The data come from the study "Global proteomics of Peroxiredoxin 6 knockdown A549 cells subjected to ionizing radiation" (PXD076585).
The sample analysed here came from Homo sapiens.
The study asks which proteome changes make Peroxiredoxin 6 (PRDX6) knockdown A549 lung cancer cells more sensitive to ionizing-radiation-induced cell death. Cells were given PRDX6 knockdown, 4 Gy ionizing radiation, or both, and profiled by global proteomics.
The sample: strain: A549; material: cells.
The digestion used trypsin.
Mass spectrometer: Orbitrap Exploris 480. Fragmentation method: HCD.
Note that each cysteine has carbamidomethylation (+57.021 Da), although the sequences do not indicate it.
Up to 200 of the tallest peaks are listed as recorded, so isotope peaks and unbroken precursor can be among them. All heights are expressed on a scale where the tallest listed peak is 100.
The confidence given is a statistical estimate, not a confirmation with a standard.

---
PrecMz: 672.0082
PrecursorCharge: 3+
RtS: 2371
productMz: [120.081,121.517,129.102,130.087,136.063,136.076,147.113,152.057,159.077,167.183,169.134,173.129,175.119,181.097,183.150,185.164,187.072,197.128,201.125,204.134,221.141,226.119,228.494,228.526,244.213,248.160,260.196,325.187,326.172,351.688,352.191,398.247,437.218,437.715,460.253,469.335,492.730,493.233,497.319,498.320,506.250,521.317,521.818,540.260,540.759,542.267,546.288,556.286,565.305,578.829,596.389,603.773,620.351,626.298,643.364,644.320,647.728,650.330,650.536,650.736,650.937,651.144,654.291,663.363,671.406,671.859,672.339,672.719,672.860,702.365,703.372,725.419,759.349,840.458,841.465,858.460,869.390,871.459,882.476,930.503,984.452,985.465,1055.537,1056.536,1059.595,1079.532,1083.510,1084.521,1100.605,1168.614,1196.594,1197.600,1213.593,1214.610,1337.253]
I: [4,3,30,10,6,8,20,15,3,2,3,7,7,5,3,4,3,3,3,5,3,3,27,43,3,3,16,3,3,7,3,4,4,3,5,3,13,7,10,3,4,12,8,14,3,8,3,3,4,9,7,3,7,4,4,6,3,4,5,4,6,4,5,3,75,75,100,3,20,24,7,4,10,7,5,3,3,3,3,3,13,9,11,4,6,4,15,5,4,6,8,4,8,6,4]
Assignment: RGALVVEDNDSGVPVEETK
Confidence: very strong, 99%
Modifications: none | Theoretical neutral mass: 2013.0015 Da | Mass error: +0.6 ppm | Matched intensity: 19% | Bonds covered: 11 of 18 | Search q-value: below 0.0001 | Protein match: Pseudouridylate synthase 7 homolog (PUS7, Q96PZ0) | Residues: 13-31 | Species: Homo sapiens | Order not shown by the fragments: R1-L4, N9-S11, P14-V15
Fragment assignments: 147.113 (y(1)); 248.160 (y(2)); 506.250 (y(4)); 702.365 (y(6)); 351.688 (y(6)++); 858.460 (y(8)); 759.349 (y(14)++); 398.247 (b(4)); 497.319 (b(5)); 596.389 (b(6)); 725.419 (b(7)); 840.458 (b(8)); 1213.593 (b(12)); 129.102 (y(1)-H2O); 130.087 (y(1)-NH3); 326.172 (int. PVE); 352.191 (y(6)++ iso1); 498.320 (b(5) iso1); 703.372 (y(6) iso1); 841.465 (b(8) iso1)